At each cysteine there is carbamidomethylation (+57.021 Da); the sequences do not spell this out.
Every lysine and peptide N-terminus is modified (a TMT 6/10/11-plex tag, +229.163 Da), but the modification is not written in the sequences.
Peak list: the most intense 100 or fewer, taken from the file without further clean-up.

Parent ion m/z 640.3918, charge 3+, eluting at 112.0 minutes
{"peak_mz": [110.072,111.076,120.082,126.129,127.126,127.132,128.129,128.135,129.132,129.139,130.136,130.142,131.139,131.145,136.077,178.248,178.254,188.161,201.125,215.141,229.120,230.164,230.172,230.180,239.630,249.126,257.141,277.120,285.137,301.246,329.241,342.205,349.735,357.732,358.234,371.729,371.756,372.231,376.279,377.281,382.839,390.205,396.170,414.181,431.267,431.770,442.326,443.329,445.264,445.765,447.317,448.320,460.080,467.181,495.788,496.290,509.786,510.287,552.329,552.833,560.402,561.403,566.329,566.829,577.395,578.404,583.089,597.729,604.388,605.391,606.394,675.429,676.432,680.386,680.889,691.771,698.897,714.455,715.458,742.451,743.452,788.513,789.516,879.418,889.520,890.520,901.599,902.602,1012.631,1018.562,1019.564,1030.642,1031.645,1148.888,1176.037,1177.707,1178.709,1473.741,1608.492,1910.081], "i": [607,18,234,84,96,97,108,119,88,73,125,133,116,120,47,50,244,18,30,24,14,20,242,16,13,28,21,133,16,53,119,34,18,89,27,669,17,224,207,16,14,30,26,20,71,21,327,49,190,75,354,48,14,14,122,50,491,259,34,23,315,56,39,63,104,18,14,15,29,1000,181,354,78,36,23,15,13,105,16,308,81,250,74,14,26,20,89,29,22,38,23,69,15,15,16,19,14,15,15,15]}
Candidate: VLYHFEILDIAK
Probability correct: 99%
Alternatives: nothing close
Modifications: only the fixed ones
Calculated mass: 1918.1334 Da
Bonds covered: 11 of 11
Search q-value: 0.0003
From protein: Phosphoribulokinase/uridine kinase (Dhaf_3054, B8G016)
Location: 435-446
Peak assignments: {"110.072": "H immonium", "111.076": "H immonium M+1", "120.082": "F immonium", "126.129": "reporter ion", "127.126": "reporter ion", "127.132": "reporter ion", "128.129": "reporter ion", "128.135": "reporter ion", "129.132": "reporter ion", "129.139": "reporter ion", "130.136": "reporter ion", "130.142": "reporter ion", "131.139": "reporter ion", "131.145": "reporter ion", "136.077": "Y immonium", "201.125": "internal-LD-CO", "229.120": "internal-LD", "230.172": "cleaved tag", "249.126": "internal-FE-CO", "257.141": "internal-HF-CO", "277.120": "internal-FE", "285.137": "internal-HF", "301.246": "a1", "329.241": "b1", "342.205": "internal-ILD", "371.729": "b4^2+", "372.231": "b4^2+ M+1", "376.279": "y1", "377.281": "y1 M+1", "390.205": "internal-FEI", "396.170": "internal-HFE-H2O", "414.181": "internal-HFE", "442.326": "b2", "443.329": "b2 M+1", "445.264": "b5^2+", "445.765": "b5^2+ M+1", "447.317": "y2", "448.320": "y2 M+1", "509.786": "b6^2+", "510.287": "b6^2+ M+1", "560.402": "y3", "561.403": "y3 M+1", "566.329": "b7^2+", "577.395": "a3", "578.404": "a3 M+1", "605.391": "b3", "606.394": "b3 M+1", "675.429": "y4", "676.432": "y4 M+1", "680.386": "b9^2+", "680.889": "b9^2+ M+1", "714.455": "a4", "715.458": "a4 M+1", "742.451": "b4", "743.452": "b4 M+1", "788.513": "y5", "789.516": "y5 M+1", "889.520": "b5", "890.520": "b5 M+1", "901.599": "y6", "902.602": "y6 M+1", "1012.631": "y7-H2O", "1018.562": "b6", "1019.564": "b6 M+1", "1030.642": "y7", "1031.645": "y7 M+1", "1177.707": "y8", "1178.709": "y8 M+1"}

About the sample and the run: organism=Desulfitobacterium hafniense DCB-2. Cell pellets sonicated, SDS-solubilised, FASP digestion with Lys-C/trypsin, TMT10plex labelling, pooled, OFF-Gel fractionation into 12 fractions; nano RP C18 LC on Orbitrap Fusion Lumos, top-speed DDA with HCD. Enzymatic digestion was performed using trypsin. Note that the data were acquired on Orbitrap Fusion Lumos with HCD fragmentation.